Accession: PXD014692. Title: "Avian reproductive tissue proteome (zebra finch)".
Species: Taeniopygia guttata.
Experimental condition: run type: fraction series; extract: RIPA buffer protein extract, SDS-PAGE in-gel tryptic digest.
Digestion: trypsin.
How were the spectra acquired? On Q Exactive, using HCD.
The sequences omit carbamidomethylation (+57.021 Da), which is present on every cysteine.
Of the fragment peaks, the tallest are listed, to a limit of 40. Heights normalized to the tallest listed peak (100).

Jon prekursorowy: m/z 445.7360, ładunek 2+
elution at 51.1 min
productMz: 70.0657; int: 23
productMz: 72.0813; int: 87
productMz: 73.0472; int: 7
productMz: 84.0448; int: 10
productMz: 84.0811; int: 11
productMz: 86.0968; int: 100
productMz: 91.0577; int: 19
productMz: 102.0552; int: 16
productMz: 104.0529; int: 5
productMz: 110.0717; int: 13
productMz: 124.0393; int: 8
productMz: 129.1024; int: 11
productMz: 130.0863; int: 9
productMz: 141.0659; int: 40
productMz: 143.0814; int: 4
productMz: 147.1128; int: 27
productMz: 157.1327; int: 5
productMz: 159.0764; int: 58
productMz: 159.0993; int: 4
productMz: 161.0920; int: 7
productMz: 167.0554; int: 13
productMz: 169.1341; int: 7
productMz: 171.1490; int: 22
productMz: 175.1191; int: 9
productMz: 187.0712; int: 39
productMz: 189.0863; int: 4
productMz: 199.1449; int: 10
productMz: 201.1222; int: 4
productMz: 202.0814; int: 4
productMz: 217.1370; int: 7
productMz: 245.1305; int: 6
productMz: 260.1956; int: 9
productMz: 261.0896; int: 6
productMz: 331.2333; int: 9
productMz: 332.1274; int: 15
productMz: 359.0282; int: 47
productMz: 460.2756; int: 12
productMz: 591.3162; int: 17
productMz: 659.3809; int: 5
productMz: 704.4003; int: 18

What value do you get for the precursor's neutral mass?
Evaluating 2 × (m/z − 1.00728) gives 889.457 Da.

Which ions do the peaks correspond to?
imm E-H2O 84.0448, imm K-NH3 84.0811, imm L/I 86.0968, imm E 102.0552, imm M 104.0529, y1-H2O 129.1024, y1-NH3 130.0863, y1 147.1128, a2 159.0764, b2 187.0712, int. LM-CO 217.1370, int. LM 245.1305, y2 260.1956, int. ME 261.0896, y3 331.2333, int. MEA 332.1274, y4 460.2756, y5 591.3162, y6 704.4003

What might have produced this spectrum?
GELMEAIK
Reliability: very strong, 99%

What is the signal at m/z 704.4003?
m/z 704.4003 = y6; the last 6 residues (LMEAIK), charge 1+.